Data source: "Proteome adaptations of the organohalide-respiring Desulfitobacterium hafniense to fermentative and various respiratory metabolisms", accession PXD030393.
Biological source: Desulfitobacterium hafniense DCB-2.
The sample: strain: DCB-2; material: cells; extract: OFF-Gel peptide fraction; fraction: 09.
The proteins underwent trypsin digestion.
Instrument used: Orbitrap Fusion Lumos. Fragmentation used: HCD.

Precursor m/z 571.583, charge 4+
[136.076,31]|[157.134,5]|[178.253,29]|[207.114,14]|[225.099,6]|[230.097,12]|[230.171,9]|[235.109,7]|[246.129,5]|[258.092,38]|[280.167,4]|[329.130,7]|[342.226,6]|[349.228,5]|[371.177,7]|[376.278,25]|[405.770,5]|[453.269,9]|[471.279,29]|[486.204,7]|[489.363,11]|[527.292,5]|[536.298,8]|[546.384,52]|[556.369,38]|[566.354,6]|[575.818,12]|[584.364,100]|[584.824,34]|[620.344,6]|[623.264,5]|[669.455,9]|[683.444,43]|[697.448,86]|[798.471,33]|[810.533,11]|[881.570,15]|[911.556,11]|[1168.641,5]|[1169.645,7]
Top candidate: [TMT6plex]-GPSIIIAYAPC[Carbamidomethyl]IN[Deamidated]HGLK[TMT6plex] (99%)
Mods: a TMT 6/10/11-plex tag on the N-terminus, carbamidomethylation on C11, deamidation on N13 and a TMT 6/10/11-plex tag on K17
Chemical formula: C99[13C]8H173N23[15N]2O27S
Bonds covered: 14 of 16
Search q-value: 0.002
Source protein: Pyruvate:ferredoxin oxidoreductase (Dhaf_0054, B8FY18)
Residues: 1065-1081
Taxon: Desulfitobacterium hafniense
Stretches of unproven order: G1-S3
Peaks accounted for:
ion	m/z
imm. Y	136.076
int. AY-28	207.114
int. PC[Carbamidomethyl]-28	230.097
cleaved tag	230.171
int. AY	235.109
int. PC[Carbamidomethyl]	258.092
int. APC[Carbamidomethyl]	329.130
y(4)(2+)	342.226
int. PC[Carbamidomethyl]I	371.177
y(1)	376.278
b(3)-18	453.269
b(3)	471.279
int. PC[Carbamidomethyl]IN[Deamidated]	486.204
y(2)	489.363
y(7)(2+)	536.298
y(3)	546.384
a(4)	556.369
b(4)-18	566.354
b(4)	584.364
y(8)(2+)	584.824
y(9)(2+)	620.344
int. PC[Carbamidomethyl]IN[Deamidated]H	623.264
a(5)	669.455
y(4)	683.444
b(5)	697.448
y(5)	798.471
b(6)	810.533
b(7)	881.570
y(6)	911.556
y(8)	1168.641
y(8) isotope	1169.645